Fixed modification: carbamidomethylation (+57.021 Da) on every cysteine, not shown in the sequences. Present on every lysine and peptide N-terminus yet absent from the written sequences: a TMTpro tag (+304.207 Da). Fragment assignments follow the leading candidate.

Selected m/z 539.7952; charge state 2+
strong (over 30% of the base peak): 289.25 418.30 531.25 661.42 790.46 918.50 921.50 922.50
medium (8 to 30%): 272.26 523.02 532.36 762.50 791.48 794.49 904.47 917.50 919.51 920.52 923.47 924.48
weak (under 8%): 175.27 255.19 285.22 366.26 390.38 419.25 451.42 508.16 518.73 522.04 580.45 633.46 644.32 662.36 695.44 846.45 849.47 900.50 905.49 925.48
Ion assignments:
ion	m/z
y1	175.27
y3-17	272.26
y3	289.25
a1	390.38
b1 or y4	418.30
precursor-18^2	531.25
b3	532.36
a4	633.46
y7-17	644.32
y7 or b4	661.42
a5	762.50
b5	790.46
b5 iso1	791.48
b7	904.47
b7 iso1	905.49
First choice: IGGEEGGR
Estimated probability: 0.95
Chemical formula: C38[13C]7H76N12[15N]2O16 | Theoretical neutral mass: 1077.5739 Da | Precursor error: +1.8 ppm | Matched intensity: 53% | Bonds covered: 3 of 7 | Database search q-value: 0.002 | Protein match: Sphingomyelin phosphodiesterase 3 (Smpd3, O35049) | Location: 245-252 | Stretches of unproven order: I1-G3

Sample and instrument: Organism: Rattus norvegicus. Recorded for this sample: material: neurointermediate lobe of pituitary; strain: Sprague Dawley; fraction: 10. Digest: trypsin. Note that the data were acquired on Orbitrap Fusion Lumos with CID fragmentation. Fragment tolerance: 0.5 m/z.